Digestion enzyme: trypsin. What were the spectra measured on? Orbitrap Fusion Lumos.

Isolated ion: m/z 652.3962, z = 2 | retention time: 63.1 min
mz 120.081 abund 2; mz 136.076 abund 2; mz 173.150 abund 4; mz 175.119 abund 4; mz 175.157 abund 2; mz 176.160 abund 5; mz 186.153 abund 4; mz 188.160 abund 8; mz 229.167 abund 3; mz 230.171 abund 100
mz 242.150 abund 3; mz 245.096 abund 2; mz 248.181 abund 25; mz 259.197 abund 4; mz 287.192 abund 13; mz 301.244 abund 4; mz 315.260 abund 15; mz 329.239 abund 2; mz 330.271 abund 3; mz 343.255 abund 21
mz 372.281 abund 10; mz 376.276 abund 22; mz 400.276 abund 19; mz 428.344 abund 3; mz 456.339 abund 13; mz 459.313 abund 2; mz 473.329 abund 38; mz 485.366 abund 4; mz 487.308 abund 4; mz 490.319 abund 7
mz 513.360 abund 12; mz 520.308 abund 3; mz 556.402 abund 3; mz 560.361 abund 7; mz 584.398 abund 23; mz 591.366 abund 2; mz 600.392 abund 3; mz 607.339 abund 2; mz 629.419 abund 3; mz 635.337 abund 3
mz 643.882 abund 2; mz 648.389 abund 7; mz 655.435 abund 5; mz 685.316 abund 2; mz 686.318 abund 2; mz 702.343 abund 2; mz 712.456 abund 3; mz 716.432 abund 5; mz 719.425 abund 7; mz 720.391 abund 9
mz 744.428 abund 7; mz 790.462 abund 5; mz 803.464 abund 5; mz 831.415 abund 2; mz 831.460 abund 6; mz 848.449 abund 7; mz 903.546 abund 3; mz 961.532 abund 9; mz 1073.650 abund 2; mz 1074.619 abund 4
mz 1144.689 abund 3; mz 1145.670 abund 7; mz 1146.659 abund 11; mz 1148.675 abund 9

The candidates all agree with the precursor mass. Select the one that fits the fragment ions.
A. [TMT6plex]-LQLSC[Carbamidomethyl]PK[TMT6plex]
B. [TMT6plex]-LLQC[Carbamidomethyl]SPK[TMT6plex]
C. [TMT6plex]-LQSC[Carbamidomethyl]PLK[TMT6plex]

B fits best.

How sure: almost certain, 99%
Matched peaks: whole tag (230.171), a1 (315.260), b1 (343.255), y1 (376.276), a2 (428.344), b2 (456.339), y2 (473.329), a3 (556.402), y3 (560.361), b3 (584.398), prec-17(2+) (643.882), a4 (716.432), y4 (720.391), b4 (744.428), a5 (803.464), b5 (831.460), y5 (848.449), y6 (961.532)